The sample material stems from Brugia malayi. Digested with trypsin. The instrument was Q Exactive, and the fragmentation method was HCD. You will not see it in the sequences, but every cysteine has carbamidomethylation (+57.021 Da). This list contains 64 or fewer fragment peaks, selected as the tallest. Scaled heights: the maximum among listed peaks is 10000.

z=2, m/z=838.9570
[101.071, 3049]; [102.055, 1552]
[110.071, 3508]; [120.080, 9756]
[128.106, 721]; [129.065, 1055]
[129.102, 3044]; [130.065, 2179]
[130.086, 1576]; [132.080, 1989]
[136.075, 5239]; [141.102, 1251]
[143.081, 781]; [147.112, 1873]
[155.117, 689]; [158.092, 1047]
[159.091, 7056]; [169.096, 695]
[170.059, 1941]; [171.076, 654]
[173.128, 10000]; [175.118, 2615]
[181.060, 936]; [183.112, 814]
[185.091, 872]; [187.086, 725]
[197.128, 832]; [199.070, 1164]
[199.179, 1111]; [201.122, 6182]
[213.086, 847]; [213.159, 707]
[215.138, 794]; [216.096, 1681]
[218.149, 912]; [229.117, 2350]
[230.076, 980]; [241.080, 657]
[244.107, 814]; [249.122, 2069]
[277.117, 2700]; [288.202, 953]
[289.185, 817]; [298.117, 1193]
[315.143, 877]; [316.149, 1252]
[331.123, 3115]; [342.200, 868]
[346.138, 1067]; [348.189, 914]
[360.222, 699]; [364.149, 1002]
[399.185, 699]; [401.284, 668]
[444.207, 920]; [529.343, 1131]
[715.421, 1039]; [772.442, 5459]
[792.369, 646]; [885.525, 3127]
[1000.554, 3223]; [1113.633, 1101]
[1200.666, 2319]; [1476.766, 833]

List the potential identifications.
TVFESLDIGWQLLR
Estimated confidence: very high, 99%

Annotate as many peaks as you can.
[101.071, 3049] Imm-Q; [102.055, 1552] Imm-E
[110.071, 3508] unknown; [120.080, 9756] Imm-F
[128.106, 721] unknown; [129.065, 1055] unknown
[129.102, 3044] unknown; [130.065, 2179] unknown
[130.086, 1576] unknown; [132.080, 1989] unknown
[136.075, 5239] unknown; [141.102, 1251] unknown
[143.081, 781] unknown; [147.112, 1873] unknown
[155.117, 689] unknown; [158.092, 1047] y1-NH3+
[159.091, 7056] Imm-W; [169.096, 695] unknown
[170.059, 1941] unknown; [171.076, 654] unknown
[173.128, 10000] a2+; [175.118, 2615] y1+
[181.060, 936] unknown; [183.112, 814] b2-H2O+
[185.091, 872] unknown; [187.086, 725] unknown
[197.128, 832] unknown; [199.070, 1164] unknown
[199.179, 1111] unknown; [201.122, 6182] b2+
[213.086, 847] unknown; [213.159, 707] unknown
[215.138, 794] unknown; [216.096, 1681] unknown
[218.149, 912] unknown; [229.117, 2350] int(LD)
[230.076, 980] unknown; [241.080, 657] unknown
[244.107, 814] int(GW); [249.122, 2069] int(FE-CO)
[277.117, 2700] int(FE); [288.202, 953] y2+
[289.185, 817] unknown; [298.117, 1193] unknown
[315.143, 877] int(WQ); [316.149, 1252] int(SLD)
[331.123, 3115] unknown; [342.200, 868] int(LDI)
[346.138, 1067] int(FES-H2O); [348.189, 914] b3+
[360.222, 699] unknown; [364.149, 1002] int(FES)
[399.185, 699] unknown; [401.284, 668] y3+
[444.207, 920] unknown; [529.343, 1131] y4+
[715.421, 1039] y5+; [772.442, 5459] y6+
[792.369, 646] b7+; [885.525, 3127] y7+
[1000.554, 3223] y8+; [1113.633, 1101] y9+
[1200.666, 2319] y10+; [1476.766, 833] y12+

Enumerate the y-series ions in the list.
y1, y2, y3, y4, y5, y6, y7, y8, y9, y10 and y12.

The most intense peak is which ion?
m/z 173.128 corresponds to a2+, i.e. the first 2 residues (TV), charge 1+, minus CO.

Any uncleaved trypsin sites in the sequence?
It has none.